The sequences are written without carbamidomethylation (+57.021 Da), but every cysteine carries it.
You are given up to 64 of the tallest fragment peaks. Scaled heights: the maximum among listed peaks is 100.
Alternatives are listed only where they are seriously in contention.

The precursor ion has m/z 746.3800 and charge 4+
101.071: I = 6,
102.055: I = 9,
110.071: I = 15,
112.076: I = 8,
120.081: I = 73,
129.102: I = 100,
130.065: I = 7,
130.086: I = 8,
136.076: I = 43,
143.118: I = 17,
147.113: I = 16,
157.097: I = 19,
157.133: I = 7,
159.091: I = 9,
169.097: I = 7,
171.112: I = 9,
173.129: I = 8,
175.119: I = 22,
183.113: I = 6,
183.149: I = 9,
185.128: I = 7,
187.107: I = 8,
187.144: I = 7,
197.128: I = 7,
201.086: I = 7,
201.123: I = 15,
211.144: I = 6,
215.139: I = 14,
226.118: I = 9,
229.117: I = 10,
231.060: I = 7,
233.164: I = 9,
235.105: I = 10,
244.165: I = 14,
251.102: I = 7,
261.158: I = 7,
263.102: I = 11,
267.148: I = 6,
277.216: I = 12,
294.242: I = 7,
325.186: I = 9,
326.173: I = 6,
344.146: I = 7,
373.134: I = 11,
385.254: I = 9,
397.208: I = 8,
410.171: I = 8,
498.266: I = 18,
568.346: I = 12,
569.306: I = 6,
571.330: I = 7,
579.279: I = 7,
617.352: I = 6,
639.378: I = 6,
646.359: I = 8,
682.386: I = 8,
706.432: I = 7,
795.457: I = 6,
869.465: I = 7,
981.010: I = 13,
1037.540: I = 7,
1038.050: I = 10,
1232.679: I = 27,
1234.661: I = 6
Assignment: GVDDLDFFIGDEAIDKPTYATKWPIR
Conf.: high, 90%
Other candidates: none in contention
PTMs: none
Elemental formula: C138H204N32O42
Theoretical neutral mass: 2981.4811 Da
Species: Homo sapiens
Observed mass: 2981.491 Da
Stretches of unproven order: G1-V2, D3-I9, G10-K16, P17-K22, P24-I25
Marked peaks: immonium E = 102.055 | immonium F = 120.081 | a2 = 129.102 | immonium Y = 136.076 | int. IG-CO = 143.118 | b2 = 157.097 | int. AI-CO = 157.133 | immonium W = 159.091 | int. IG = 171.112 | y1 = 175.119 | int. PI-CO = 183.149 | int. AI = 185.128 | int. EA = 201.086 | int. DL-CO = 201.123 | int. PI = 211.144 | int. DL = 229.117 | int. DD = 231.060 | int. FI-CO = 233.164 | int. YA = 235.105 | int. FI = 261.158 | int. DF = 263.102 | int. DDL = 344.146 | int. GDEA = 373.134 | y3 = 385.254 | int. DFF = 410.171 | y4 = 571.330 | y17²⁺ = 981.010 | y10 = 1232.679

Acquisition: Biological source: Homo sapiens. Experimental condition: material: peripheral blood mononuclear cells; treatment: inflammatory stimulation plus dexamethasone; extract: nuclear proteins; method: Q Exactive LC-MS/MS. Digested with trypsin. Peptide fragmentation: HCD.